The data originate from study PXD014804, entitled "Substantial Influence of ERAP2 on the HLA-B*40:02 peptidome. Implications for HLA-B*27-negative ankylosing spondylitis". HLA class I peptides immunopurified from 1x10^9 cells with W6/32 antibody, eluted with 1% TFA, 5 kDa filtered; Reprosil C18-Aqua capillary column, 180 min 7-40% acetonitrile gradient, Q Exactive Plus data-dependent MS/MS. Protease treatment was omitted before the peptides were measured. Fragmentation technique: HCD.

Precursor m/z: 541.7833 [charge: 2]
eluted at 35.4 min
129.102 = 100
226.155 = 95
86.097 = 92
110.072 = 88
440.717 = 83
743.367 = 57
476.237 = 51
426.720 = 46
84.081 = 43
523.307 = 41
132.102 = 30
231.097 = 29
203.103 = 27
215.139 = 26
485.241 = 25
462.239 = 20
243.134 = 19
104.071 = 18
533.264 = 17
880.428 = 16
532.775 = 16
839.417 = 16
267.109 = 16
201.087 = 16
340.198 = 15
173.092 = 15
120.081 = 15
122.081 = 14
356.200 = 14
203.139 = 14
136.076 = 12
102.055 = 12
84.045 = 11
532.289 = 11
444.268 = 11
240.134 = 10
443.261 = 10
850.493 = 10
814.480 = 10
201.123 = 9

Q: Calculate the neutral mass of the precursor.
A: The expression (m/z − 1.00728) × 2 evaluates to 1081.552 Da.

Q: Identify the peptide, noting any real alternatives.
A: TEDRIQHAL
ID confidence: 99%
Other contenders: none close

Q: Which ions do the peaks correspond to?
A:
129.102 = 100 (n/a)
226.155 = 95 (n/a)
86.097 = 92 (L/I immonium)
110.072 = 88 (H immonium)
440.717 = 83 (b7++)
743.367 = 57 (b6+)
476.237 = 51 (b8++)
426.720 = 46 (n/a)
84.081 = 43 (n/a)
523.307 = 41 (n/a)
132.102 = 30 (y1+)
231.097 = 29 (b2+)
203.103 = 27 (a2+)
215.139 = 26 (n/a)
485.241 = 25 (n/a)
462.239 = 20 (n/a)
243.134 = 19 (n/a)
104.071 = 18 (n/a)
533.264 = 17 (parent-NH3++)
880.428 = 16 (b7+)
532.775 = 16 (parent-H2O++)
839.417 = 16 (n/a)
267.109 = 16 (n/a)
201.087 = 16 (n/a)
340.198 = 15 (y3+)
173.092 = 15 (n/a)
120.081 = 15 (n/a)
122.081 = 14 (n/a)
356.200 = 14 (n/a)
203.139 = 14 (y2+)
136.076 = 12 (n/a)
102.055 = 12 (E immonium)
84.045 = 11 (E-H2O immonium)
532.289 = 11 (n/a)
444.268 = 11 (n/a)
240.134 = 10 (n/a)
443.261 = 10 (n/a)
850.493 = 10 (n/a)
814.480 = 10 (n/a)
201.123 = 9 (n/a)